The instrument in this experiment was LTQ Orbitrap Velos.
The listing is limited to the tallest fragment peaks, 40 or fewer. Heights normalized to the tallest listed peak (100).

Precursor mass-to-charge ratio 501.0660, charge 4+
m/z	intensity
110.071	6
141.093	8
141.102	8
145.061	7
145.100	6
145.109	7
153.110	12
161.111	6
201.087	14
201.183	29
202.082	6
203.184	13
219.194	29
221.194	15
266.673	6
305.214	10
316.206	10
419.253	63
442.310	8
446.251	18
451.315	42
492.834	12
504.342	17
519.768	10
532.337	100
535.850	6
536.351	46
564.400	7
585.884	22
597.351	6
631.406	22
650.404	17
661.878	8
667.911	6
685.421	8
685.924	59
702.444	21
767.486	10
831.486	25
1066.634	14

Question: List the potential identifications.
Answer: {"(+304.21)-NLVAEVSTK(+304.21)K(+304.21)": 0.99}

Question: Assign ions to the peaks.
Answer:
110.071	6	n/a
141.093	8	n/a
141.102	8	n/a
145.061	7	n/a
145.100	6	n/a
145.109	7	n/a
153.110	12	n/a
161.111	6	n/a
201.087	14	internal-AE
201.183	29	n/a
202.082	6	n/a
203.184	13	n/a
219.194	29	n/a
221.194	15	n/a
266.673	6	n/a
305.214	10	cleaved tag
316.206	10	n/a
419.253	63	b1
442.310	8	y2²⁺
446.251	18	n/a
451.315	42	y1
492.834	12	y3²⁺
504.342	17	a2
519.768	10	n/a
532.337	100	b2
535.850	6	n/a
536.351	46	y4²⁺
564.400	7	n/a
585.884	22	y5²⁺
597.351	6	n/a
631.406	22	b3
650.404	17	y6²⁺
661.878	8	n/a
667.911	6	n/a
685.421	8	b4-NH3
685.924	59	y7²⁺
702.444	21	b4
767.486	10	n/a
831.486	25	b5
1066.634	14	n/a

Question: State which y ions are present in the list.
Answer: y1, y2, y3, y4, y5, y6 and y7.

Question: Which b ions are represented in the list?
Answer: b1, b2, b3, b4 and b5.

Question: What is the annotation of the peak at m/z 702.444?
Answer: m/z 702.444 is assigned as b4, that is, the first 4 residues (NLVA), charge 1+.

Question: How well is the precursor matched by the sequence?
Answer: From the calculated m/z, 501.0672, an error of -2.4 ppm follows.